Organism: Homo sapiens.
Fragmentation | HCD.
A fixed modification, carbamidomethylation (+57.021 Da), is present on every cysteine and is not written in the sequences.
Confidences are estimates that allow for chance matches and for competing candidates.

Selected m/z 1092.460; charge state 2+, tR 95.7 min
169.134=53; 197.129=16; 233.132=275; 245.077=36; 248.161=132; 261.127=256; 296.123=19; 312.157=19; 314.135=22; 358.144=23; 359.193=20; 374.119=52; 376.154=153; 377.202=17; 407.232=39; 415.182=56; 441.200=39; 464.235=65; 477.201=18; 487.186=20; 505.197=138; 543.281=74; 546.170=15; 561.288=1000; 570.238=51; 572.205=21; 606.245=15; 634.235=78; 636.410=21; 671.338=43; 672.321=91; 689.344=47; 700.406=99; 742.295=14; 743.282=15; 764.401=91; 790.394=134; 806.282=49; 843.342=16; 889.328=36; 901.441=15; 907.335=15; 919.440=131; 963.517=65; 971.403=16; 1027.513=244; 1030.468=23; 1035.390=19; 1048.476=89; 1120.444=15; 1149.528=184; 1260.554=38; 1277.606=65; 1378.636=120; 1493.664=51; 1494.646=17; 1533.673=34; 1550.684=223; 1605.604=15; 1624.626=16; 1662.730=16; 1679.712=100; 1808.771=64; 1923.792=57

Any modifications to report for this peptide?
Yes. Modification list: oxidation on M1.

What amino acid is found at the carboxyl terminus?
K, that is, lysine.

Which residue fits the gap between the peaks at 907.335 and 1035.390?
Observed difference: 128.055. Matching residue: glutamine (Q). Residue mass: 128.059.

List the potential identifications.
M(ox)LDEEGDTQTEETQPSETK (near certain, 99%)

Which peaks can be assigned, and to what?
248.16: y2, 377.20: y3, 464.24: y4, 561.29: y5, 689.34: y6, 790.39: y7, 919.44: y8, 1048.48: y9, 1149.53: y10, 1378.64: y12, 1493.66: y13, 1550.68: y14, 1679.71: y15, 1808.77: y16, 1923.79: y17, 261.13: b2, 376.15: b3, 505.20: b4, 634.24: b5, 806.28: b7, 907.34: b8, 1035.39: b9, 359.19: y3-H2O, 543.28: y5-H2O, 671.34: y6-H2O, 672.32: y6-NH3, 1030.47: y9-H2O, 1260.55: y11-NH3, 1533.67: y14-NH3, 197.13: b2-CH4SO, 312.16: b3-CH4SO, 358.14: b3-H2O, 441.20: b4-CH4SO, 487.19: b4-H2O, 570.24: b5-CH4SO, 843.34: b8-CH4SO, 889.33: b8-H2O, 1605.60: b14-H2O, 233.13: a2, 477.20: a4, 606.25: a5, 245.08: internal-DE, 296.12: internal-PSE-H2O, 314.14: internal-PSE, 374.12: internal-DEE, 415.18: internal-PSET

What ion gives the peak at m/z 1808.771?
m/z: 1808.771 | Ion: y16 | Description: the last 16 residues (EEGDTQTEETQPSETK), charge 1+

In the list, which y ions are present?
y2, y3, y4, y5, y6, y7, y8, y9, y10, y12, y13, y14, y15, y16 and y17.